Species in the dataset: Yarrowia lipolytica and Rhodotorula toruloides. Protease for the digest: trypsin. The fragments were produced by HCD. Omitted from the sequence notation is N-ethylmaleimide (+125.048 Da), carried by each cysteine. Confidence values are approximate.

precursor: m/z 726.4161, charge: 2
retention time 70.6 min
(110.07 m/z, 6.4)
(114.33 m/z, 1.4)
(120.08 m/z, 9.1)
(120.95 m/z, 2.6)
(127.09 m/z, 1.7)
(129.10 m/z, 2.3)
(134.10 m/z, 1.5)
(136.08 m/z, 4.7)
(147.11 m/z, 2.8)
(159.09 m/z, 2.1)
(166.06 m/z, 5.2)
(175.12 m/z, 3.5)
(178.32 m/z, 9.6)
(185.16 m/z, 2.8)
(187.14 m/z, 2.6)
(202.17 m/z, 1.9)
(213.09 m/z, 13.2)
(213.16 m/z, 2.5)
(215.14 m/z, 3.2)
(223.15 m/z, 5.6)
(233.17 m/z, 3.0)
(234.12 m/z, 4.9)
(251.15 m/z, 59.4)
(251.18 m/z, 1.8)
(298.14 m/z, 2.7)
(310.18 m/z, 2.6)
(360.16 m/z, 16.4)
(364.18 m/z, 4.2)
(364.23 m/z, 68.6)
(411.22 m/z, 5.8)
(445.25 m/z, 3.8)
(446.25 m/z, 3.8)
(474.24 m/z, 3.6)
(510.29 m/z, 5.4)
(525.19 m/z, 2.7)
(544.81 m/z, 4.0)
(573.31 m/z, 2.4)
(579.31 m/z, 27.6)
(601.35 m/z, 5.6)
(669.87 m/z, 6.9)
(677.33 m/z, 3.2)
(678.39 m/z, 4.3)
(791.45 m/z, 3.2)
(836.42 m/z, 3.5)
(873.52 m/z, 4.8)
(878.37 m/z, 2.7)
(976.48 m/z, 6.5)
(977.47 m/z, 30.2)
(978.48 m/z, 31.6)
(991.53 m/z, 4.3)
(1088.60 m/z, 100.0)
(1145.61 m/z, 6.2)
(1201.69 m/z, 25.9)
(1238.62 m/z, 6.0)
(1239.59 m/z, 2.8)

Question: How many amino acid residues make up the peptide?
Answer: Residue count: 13.

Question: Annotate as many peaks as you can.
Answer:
147.11,y1
310.18,y2
411.22,y3
579.31,y5
678.39,y6
991.53,y9
1088.60,y10
544.81,y10^2
1201.69,y11
601.35,y11^2
669.87,y12^2
251.15,b2
364.23,b3
873.52,b8
129.10,y1-H2O
223.15,a2
185.16,int(IV-CO)
213.16,int(IV)
298.14,int(PAE)
510.29,int(PAEIV)
110.07,immonium H
136.08,immonium Y

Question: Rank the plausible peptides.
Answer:
1. LHLPAEIVPATYK (almost certain)

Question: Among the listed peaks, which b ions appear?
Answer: b2, b3 and b8.